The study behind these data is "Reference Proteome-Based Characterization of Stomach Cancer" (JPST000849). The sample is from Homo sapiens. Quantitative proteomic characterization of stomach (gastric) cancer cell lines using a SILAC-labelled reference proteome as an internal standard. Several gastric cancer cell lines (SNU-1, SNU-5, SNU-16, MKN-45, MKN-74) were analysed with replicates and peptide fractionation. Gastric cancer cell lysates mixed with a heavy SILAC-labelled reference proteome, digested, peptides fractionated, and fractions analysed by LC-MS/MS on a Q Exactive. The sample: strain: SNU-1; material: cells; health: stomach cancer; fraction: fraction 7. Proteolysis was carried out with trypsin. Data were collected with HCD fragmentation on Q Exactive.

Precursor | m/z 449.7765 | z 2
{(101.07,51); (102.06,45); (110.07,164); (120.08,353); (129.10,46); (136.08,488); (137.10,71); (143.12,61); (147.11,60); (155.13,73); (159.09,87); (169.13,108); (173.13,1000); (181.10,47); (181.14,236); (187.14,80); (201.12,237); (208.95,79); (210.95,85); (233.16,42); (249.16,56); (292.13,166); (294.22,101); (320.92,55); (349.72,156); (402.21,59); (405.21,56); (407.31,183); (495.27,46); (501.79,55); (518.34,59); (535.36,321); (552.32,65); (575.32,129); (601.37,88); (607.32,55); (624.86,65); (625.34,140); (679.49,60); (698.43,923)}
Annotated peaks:
181.14,y1
294.22,y2
407.31,y3
535.36,y4
698.43,y5
349.72,y5++
201.12,b2
518.34,y4-NH3
173.13,a2
292.13,int YQ
405.21,int LYQ
101.07,immonium Q
136.08,immonium Y
Sequences that fit:
1. SLYQLIR(+6.02), 0.99
PTMs: a heavy SILAC label on R7
Monoisotopic mass: 897.5379 Da
Precursor mass error: +0.6 ppm
Explained intensity: 64%
Backbone bonds with an ion: 5 of 6
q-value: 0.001
Residues the ladder does not order: S1-L2